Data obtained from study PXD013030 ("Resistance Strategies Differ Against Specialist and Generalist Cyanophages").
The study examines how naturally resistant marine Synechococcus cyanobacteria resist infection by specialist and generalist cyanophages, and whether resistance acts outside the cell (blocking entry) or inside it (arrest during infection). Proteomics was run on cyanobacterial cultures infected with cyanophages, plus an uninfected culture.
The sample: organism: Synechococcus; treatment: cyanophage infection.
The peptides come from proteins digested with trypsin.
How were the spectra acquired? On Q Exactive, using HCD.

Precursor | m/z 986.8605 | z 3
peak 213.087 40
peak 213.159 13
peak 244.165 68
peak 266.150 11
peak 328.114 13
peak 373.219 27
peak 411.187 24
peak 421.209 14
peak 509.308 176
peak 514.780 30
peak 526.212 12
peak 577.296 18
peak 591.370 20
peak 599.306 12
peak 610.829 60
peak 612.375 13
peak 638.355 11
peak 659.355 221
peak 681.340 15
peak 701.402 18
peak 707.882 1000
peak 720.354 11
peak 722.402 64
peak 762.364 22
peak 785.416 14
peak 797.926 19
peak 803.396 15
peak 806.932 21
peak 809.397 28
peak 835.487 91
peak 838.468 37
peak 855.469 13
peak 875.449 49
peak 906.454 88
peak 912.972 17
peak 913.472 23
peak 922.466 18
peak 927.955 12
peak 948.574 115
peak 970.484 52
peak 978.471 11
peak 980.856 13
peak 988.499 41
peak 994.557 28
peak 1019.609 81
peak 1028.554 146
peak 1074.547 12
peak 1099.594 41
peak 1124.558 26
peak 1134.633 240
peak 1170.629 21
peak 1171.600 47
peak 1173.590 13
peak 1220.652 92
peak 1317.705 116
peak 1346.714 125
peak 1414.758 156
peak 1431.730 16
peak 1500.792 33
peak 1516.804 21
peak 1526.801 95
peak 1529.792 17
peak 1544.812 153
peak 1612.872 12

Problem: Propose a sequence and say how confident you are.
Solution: IVLQHMLIADPDPTPPPEGVSLEPPAPK
Estimated confidence: confident, 99%

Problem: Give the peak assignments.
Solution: 213.087 -> int DP, 213.159 -> b2, 244.165 -> y2, 266.150 -> int PPA, 328.114 -> int DPD, 411.187 -> int PDPT, 421.209 -> int PPPE, 509.308 -> y5, 577.296 -> int PPPEGV, 610.829 -> y12^2, 638.355 -> y6, 659.355 -> y13^2, 707.882 -> y14^2, 722.402 -> b6, 797.926 -> y16-H2O^2, 806.932 -> y16^2, 835.487 -> b7, 838.468 -> y8, 912.972 -> y18^2, 913.472 -> y18^2 isotope, 948.574 -> b8, 970.484 -> y19^2, 980.856 -> prec-H2O^3, 994.557 -> y10, 1019.609 -> b9, 1134.633 -> b10, 1220.652 -> y12, 1317.705 -> y13, 1346.714 -> b12, 1414.758 -> y14, 1526.801 -> b14-H2O, 1544.812 -> b14, 1612.872 -> y16

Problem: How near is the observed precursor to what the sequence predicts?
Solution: Since the calculated m/z is 986.8597, the error works out to +0.8 ppm.

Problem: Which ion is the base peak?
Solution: That's y14^2 at m/z 707.882, in other words the last 14 residues (PPPEGVSLEPPAPK), charge 2+.

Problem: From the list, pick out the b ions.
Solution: b2, b6, b7, b8, b9, b10, b12 and b14.

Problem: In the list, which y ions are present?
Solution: y2, y5, y6, y8, y10, y12, y13, y14, y16, y18 and y19.